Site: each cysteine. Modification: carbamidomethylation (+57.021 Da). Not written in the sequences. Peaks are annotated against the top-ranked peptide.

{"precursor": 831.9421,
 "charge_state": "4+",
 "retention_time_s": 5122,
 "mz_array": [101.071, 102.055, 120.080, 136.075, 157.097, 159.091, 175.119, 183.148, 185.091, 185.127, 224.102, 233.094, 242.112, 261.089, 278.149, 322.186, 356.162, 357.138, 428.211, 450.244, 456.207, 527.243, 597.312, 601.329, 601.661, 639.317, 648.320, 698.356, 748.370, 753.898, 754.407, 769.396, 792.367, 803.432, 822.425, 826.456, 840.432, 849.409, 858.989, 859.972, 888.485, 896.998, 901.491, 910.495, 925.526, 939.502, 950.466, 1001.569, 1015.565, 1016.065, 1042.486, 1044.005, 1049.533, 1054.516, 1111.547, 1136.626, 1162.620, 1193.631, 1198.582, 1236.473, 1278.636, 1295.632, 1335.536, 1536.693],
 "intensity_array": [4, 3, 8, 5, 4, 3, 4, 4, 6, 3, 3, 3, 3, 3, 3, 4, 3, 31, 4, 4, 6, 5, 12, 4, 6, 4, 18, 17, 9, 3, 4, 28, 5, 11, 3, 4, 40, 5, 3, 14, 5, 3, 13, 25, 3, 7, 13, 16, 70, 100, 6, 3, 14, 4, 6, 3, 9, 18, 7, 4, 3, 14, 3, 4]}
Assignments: immonium Q = 101.071, immonium E = 102.055, immonium F = 120.080, internal-PS-28 = 157.097, y1 = 175.119, internal-PS = 185.091, b2 = 185.127, internal-PSG-18 = 224.102, internal-PSG = 242.112, y2 = 322.186, internal-PSGD = 357.138, y3 = 450.244, internal-PSGDV = 456.207, internal-PSGDVA = 527.243, y4 = 597.312, y12-18^2+ = 639.317, y12^2+ = 648.320, y5 = 698.356, b13^2+ = 753.898, y6 = 769.396, b14^2+ = 803.432, y7-18 = 822.425, y7 = 840.432, b8-17 = 849.409, b15^2+ = 859.972, b16-18^2+ = 901.491, b16^2+ = 910.495, y8 = 939.502, b18^2+ = 1015.565, b18^2+ isotope = 1016.065, y10 = 1111.547, b22^2+ = 1193.631, y11 = 1198.582, y12 = 1295.632
Best candidate: LAEPPRDSLREELVITPLPSGDVAATFQFR
Chance of being right: 99%
Other contenders: none found
Mods: none; Calculated mass: 3323.7514 Da; Precursor error: -3.6 ppm; Protein: GPI-anchor transamidase component PIGT (PIGT, Q969N2); Measured neutral mass: 3323.739 Da; Residues the ladder does not order: L1-A2, E3-L13, P17-L18, G21-D22

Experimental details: The sample was prepared from Homo sapiens. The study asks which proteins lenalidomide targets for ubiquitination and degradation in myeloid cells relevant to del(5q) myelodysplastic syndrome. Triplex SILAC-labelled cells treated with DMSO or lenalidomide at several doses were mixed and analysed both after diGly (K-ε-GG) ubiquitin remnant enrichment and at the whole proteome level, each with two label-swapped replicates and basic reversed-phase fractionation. The sample: extract: whole proteome; method: triplex SILAC (light/medium/heavy), basic reversed-phase fractionation, Q Exactive; silac mix: light lenalidomide 1 uM, medium lenalidomide 10 uM, heavy DMSO; fraction: 17. Fragmentation method: HCD.